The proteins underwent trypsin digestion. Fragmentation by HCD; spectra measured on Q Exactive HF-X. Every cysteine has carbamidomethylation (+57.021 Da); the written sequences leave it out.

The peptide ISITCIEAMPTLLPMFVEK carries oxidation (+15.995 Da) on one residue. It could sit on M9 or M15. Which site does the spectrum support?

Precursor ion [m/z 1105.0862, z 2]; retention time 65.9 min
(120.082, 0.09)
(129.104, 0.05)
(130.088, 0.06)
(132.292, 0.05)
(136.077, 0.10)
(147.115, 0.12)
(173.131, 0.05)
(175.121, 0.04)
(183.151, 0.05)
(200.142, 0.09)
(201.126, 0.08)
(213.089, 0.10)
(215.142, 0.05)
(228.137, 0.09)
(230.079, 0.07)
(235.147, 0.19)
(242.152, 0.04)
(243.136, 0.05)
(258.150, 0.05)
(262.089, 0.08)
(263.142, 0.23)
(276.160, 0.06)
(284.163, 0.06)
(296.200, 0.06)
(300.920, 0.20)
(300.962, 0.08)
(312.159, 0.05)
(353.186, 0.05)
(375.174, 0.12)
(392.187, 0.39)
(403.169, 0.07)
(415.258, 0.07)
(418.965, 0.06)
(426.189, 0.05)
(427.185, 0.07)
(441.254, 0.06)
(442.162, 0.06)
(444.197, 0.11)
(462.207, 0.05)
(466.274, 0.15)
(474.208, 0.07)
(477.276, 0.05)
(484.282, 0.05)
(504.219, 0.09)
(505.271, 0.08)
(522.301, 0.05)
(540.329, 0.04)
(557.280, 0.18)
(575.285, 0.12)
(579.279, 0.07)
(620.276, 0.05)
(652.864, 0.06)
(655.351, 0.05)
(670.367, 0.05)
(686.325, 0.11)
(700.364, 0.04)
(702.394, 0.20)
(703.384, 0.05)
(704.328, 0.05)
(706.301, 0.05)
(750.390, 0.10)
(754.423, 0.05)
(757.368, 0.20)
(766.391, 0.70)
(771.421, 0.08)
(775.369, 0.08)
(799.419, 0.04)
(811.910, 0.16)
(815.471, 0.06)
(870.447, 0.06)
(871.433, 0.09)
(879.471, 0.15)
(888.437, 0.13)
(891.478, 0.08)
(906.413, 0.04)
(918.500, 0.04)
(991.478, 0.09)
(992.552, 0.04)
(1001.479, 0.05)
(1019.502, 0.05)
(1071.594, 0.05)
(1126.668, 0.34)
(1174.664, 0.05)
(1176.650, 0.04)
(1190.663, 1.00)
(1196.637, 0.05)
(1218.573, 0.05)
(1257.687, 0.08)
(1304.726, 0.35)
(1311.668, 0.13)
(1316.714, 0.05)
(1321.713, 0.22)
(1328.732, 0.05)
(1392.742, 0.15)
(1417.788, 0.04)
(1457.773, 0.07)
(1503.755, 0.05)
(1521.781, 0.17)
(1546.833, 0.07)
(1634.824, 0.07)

The assignment to M15 agrees with y6 at 766.391, y7 at 879.471 and y10 at 1190.663, while the assignment to M9 does not. Modified at M15: ISITCIEAMPTLLPM(+15.99)FVEK.

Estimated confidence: high
Peak identities:
147.115 y1
276.160 y2
522.301 y4
766.391 y6
879.471 y7
992.552 y8
1190.663 y10
1321.713 y11
1392.742 y12
1521.781 y13
201.126 b2
415.258 b4
575.285 b5
888.437 b8
1019.502 b9
129.104 y1-H2O
130.088 y1-NH3
258.150 y2-H2O
505.271 y4-NH3
702.394 y6-CH4SO
815.471 y7-CH4SO
1126.668 y10-CH4SO
1503.755 y13-H2O
296.200 b3-H2O
557.280 b5-H2O
670.367 b6-H2O
799.419 b7-H2O
870.447 b8-H2O
1001.479 b9-H2O
173.131 a2
375.174 int(ITC)
403.169 int(CIE)
462.207 int(SITC)
474.208 int(CIEA)
504.219 int(TCIE)
120.082 immonium F